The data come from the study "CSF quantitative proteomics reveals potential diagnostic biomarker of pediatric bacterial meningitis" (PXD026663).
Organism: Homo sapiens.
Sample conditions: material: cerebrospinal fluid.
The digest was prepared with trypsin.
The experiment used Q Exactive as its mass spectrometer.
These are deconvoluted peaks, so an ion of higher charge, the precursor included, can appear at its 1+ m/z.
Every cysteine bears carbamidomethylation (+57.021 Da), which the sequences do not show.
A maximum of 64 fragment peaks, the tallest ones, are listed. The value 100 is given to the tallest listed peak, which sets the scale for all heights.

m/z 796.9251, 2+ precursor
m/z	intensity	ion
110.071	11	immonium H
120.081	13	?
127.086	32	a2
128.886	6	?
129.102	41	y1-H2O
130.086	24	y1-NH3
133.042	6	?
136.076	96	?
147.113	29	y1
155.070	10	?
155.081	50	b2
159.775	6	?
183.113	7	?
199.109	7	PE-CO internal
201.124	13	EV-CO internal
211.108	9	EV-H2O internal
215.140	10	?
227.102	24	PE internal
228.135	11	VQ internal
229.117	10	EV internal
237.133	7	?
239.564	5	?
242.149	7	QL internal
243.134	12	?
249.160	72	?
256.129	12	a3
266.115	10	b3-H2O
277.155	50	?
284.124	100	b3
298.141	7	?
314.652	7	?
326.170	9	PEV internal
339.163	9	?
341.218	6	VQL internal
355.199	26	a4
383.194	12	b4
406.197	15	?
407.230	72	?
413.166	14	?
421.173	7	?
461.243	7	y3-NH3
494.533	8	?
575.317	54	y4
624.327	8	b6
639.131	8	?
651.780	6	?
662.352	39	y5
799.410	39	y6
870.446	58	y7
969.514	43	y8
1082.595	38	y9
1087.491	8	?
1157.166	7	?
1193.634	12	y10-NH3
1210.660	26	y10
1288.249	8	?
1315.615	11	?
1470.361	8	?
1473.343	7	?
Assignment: GPEVQLVAHSPW(diox)LK, 85%
Molecular formula: C73H113N19O21 | Monoisotopic mass: 1591.8358 Da | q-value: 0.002 | Order taken from the database: G1-P2, P11-L13